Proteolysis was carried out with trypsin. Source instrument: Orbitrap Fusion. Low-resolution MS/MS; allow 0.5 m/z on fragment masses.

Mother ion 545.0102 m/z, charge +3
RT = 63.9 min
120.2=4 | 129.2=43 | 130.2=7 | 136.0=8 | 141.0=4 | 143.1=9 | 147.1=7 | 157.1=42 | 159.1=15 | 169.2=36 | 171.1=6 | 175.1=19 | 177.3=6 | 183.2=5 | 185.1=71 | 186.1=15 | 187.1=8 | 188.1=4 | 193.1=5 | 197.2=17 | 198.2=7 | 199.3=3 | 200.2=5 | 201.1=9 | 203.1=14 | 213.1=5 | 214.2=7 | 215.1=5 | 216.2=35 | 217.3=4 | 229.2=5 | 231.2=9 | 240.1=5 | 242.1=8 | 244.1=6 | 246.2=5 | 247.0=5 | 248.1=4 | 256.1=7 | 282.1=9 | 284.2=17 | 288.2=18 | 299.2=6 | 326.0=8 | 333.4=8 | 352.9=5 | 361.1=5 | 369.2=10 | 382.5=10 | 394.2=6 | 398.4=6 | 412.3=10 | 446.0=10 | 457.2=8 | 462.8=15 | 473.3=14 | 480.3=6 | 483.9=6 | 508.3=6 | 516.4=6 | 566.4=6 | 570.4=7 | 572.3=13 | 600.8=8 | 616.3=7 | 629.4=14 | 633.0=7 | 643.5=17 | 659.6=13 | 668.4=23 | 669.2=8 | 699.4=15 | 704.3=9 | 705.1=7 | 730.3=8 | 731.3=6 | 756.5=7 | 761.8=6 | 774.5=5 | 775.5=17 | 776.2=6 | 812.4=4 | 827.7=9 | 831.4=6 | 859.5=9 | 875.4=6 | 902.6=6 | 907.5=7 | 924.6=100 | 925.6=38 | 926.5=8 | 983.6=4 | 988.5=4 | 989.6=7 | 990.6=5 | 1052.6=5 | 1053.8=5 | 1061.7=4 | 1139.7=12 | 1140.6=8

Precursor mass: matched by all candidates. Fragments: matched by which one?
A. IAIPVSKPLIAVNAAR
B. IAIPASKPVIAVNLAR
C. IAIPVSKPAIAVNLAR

Select C (IAIPVSKPAIAVNLAR).

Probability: 99%
Ion assignments: 924.6 [y9+]; 185.1 [b2+]; 157.1 [a2+ or y1-H2O+]; 925.6 [y9+ isotope]; 668.4 [y13++]; 175.1 [y1+]; 643.5 [y6+]; 462.8 [y9++]; 473.3 [y4+]; 572.3 [y5+]; 659.6 [y13-H2O++]; 1139.7 [y11+]; 446.0 [y13+++]; 859.5 [b9-H2O+]; 827.7 [y8+]; 1140.6 [y11+ isotope]; 756.5 [y7+]; 570.4 [y11++]; 1052.6 [y10+]; 246.2 [y2+]; 1061.7 [b11+]